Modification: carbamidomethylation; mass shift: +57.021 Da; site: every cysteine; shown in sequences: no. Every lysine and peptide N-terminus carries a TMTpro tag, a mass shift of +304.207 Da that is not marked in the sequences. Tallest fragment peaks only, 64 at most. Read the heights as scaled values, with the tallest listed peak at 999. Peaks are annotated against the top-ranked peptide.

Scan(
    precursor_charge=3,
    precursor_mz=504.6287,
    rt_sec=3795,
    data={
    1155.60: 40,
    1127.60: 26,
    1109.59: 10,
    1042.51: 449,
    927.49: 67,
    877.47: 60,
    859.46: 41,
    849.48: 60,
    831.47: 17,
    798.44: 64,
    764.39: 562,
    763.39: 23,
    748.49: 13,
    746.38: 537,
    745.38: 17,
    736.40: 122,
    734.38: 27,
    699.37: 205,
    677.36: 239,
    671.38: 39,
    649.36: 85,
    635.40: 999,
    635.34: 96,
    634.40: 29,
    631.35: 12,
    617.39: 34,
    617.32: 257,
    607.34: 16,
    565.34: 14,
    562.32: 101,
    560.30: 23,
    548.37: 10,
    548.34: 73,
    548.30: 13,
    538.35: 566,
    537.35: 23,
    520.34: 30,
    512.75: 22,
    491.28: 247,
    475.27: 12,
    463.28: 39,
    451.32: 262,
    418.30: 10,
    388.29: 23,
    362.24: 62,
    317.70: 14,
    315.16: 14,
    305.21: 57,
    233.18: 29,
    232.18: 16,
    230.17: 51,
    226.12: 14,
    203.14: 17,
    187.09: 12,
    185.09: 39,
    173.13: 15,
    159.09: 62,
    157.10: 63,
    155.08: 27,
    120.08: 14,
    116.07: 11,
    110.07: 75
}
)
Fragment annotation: 157.10 -> int(PS-CO) | 159.09 -> imm. W | 185.09 -> int(PS) | 305.21 -> whole tag | 362.24 -> b1 | 451.32 -> y1 | 463.28 -> a2 | 491.28 -> b2 | 520.34 -> y2-H2O | 538.35 -> y2 | 617.39 -> y3-H2O | 635.40 -> y3 | 649.36 -> a3 | 677.36 -> b3 | 736.40 -> a4 | 746.38 -> b4-H2O | 748.49 -> y4 | 764.39 -> b4 | 849.48 -> a5 | 859.46 -> b5-H2O | 877.47 -> b5
Top hit: GEWSLPSK [0.99]
Molecular formula: C57[13C]14H112N12[15N]4O19
Mass error: +0.1 ppm
Intensity explained: 67%
Bond coverage: 7 of 7
Observed mass: 1510.864 Da
Order taken from the database: none

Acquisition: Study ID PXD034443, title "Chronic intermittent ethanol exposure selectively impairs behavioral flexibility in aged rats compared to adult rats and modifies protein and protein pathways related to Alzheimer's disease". Organism: Rattus norvegicus. Sample details: material: hippocampus; time: aged (70 weeks old at start); tmt mix: ethanol gavage and water gavage rats; fraction: 9. Protease: trypsin. The data come from Q Exactive HF.